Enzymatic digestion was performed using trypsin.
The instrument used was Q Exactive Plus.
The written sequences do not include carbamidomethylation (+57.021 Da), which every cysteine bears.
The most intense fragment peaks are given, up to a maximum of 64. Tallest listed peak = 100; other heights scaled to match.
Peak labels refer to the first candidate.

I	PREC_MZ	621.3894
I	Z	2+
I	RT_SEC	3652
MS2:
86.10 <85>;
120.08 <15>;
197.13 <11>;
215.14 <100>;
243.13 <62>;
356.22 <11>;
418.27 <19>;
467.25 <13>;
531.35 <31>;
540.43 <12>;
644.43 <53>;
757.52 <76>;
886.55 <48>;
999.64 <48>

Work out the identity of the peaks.
- y4, 418.27
- y5, 531.35
- y6, 644.43
- y7, 757.52
- y8, 886.55
- y9, 999.64
- b2, 243.13
- b3, 356.22
- b4-H2O, 467.25
- a2, 215.14
- imm(L/I), 86.10

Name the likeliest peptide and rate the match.
EILELLLTGLK, probability 0.99

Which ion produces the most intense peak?
At m/z 215.14 the ion is a2, which denotes the first 2 residues (EI), charge 1+, minus CO.

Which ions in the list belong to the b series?
b2 and b3.

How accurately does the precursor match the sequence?
The error is 0.0 ppm, given a calculated m/z of 621.3894.